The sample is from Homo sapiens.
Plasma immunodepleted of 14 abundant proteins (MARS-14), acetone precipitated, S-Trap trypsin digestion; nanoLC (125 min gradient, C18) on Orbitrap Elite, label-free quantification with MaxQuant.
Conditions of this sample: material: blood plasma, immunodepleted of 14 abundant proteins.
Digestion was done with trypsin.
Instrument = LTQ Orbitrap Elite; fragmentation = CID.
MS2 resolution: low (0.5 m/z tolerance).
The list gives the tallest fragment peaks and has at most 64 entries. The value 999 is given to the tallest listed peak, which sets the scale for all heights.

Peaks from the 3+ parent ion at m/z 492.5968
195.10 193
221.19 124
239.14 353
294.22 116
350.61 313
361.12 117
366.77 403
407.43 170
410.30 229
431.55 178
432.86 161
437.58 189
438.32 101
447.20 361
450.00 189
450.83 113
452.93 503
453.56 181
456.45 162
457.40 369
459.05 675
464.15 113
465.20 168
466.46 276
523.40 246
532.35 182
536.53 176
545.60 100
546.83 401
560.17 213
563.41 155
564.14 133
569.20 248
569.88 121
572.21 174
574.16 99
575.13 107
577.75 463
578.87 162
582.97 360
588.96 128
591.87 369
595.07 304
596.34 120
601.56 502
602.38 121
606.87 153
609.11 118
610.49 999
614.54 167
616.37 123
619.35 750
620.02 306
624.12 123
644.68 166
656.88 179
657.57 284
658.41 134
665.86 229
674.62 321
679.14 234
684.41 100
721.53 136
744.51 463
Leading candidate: THEQVHSILHFK
Probability correct: 0.99
Elemental formula: C67H102N20O18
Calculated mass: 1474.7681 Da
Precursor mass error: +0.3 ppm
Matched intensity: 26%
Protein match: Heparin cofactor 2 (SERPIND1, P05546)
Residues: 173-184
Neutral mass: 1474.769 Da
Fragment annotation: b2 = 239.14 | y2 = 294.22 | b6^2+ = 366.77 | b7^2+ = 410.30 | y11^3+ = 459.05 | b9^2+ = 523.40 | b10^2+ = 591.87 | y10^2+ = 619.35 | y5 = 657.57 | y5 isotope = 658.41 | y6 = 744.51